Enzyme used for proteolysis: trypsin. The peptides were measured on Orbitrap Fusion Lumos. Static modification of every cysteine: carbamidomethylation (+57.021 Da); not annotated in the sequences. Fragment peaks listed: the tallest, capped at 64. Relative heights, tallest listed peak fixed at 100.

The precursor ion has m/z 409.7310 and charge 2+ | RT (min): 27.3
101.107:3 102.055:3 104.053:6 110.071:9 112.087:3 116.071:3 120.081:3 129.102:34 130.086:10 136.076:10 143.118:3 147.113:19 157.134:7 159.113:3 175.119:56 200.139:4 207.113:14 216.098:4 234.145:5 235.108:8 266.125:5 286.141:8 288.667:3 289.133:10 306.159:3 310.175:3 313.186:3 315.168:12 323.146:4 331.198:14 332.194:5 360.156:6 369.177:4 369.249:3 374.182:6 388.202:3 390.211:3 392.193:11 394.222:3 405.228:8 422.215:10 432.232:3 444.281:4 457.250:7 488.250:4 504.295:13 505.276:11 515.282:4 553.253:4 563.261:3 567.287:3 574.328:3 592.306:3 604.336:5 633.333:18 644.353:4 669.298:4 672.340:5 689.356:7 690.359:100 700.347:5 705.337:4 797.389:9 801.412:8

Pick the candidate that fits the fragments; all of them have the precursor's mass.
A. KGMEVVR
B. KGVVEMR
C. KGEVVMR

C, sequence KGEVVMR. The matched b and y ions number 4 for A, 5 for B and 8 for C.

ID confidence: 99%
Peak assignments: 101.107: a1; 102.055: immonium E; 104.053: immonium M; 112.087: immonium R-NH3; 175.119: y1; 286.141: internal GEV; 289.133: y2-NH3; 306.159: y2; 315.168: b3; 388.202: y3-NH3; 405.228: y3; 504.295: y4; 633.333: y5; 644.353: b6; 672.340: y6-H2O; 690.359: y6